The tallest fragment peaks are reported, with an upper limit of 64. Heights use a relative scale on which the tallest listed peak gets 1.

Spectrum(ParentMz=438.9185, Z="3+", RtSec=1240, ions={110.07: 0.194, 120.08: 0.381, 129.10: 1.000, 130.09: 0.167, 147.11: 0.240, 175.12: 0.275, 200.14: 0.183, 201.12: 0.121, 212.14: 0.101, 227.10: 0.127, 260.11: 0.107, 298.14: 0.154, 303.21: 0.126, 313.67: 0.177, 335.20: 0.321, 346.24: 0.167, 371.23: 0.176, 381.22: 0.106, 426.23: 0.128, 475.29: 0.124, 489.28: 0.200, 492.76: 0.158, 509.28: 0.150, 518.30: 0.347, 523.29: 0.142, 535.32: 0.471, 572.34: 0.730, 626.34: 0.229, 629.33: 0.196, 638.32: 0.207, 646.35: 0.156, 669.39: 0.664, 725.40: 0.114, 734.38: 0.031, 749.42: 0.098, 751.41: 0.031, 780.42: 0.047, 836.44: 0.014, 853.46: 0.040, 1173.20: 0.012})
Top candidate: KIEFQPPEAKK - 99%
Mods: none
Theoretical neutral mass: 1313.7343 Da
Explained intensity: 65%
Backbone bonds with an ion: 7 of 10
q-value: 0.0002
Protein: (E3-independent) E2 ubiquitin-conjugating enzyme (UBE2O, Q9C0C9)
Annotated peaks:
147.11 → y1+
346.24 → y3+
475.29 → y4+
572.34 → y5+
669.39 → y6+
335.20 → y6++
371.23 → b3+
518.30 → b4+
646.35 → b5+
129.10 → y1-H2O+
130.09 → y1-NH3+
780.42 → y7-NH3+
629.33 → b5-NH3+
200.14 → int AK
227.10 → int PE
298.14 → int PEA
426.23 → int PEAK
523.29 → int PPEAK
120.08 → imm. F

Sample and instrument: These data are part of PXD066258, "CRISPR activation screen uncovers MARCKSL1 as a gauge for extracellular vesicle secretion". Organism of origin: Homo sapiens. Protein digestion was performed with trypsin. Frag. method: HCD.